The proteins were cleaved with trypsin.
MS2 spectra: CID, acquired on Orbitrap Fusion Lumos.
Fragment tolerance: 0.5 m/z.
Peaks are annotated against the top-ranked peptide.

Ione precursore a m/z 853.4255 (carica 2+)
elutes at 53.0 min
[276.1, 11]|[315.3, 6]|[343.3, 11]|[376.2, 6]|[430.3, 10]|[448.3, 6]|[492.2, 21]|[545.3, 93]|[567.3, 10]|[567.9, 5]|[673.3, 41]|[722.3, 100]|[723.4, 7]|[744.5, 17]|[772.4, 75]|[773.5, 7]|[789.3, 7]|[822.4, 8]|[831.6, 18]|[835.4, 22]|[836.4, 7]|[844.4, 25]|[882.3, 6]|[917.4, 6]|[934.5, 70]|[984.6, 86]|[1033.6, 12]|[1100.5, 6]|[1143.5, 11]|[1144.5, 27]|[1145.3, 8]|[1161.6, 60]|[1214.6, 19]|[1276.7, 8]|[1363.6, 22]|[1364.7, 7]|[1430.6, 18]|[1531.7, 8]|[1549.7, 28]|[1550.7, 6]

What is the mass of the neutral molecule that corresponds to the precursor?
It is 1704.836 Da, since (m/z − 1.00728) × 2 gives that value.

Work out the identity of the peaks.
276.1  y2
315.3  a1
343.3  b1
430.3  b2
492.2  y4
545.3  b3
673.3  b4
722.3  y6
723.4  y6 iso1
744.5  a5
772.4  b5
773.5  b5 iso1
844.4  precursor-H2O++
917.4  y8-NH3
934.5  y8
984.6  b7
1033.6  y9
1143.5  y10-H2O
1144.5  y10-NH3
1145.3  y10-NH3 iso1
1161.6  y10
1214.6  b9
1276.7  y11
1363.6  y12
1364.7  y12 iso1
1430.6  b11
1531.7  b12

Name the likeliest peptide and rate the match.
(+229.16)-LSDQVPDTESETR
Est. probability: 99%

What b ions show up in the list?
b1, b2, b3, b4, b5, b7, b9, b11 and b12.

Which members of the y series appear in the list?
y2, y4, y6, y8, y9, y10, y11 and y12.

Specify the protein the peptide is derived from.
Complement C3 (C3, P01024), residues 967 to 979.

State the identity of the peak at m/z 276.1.
The signal at m/z 276.1 corresponds to y2, namely the last 2 residues (TR), charge 1+.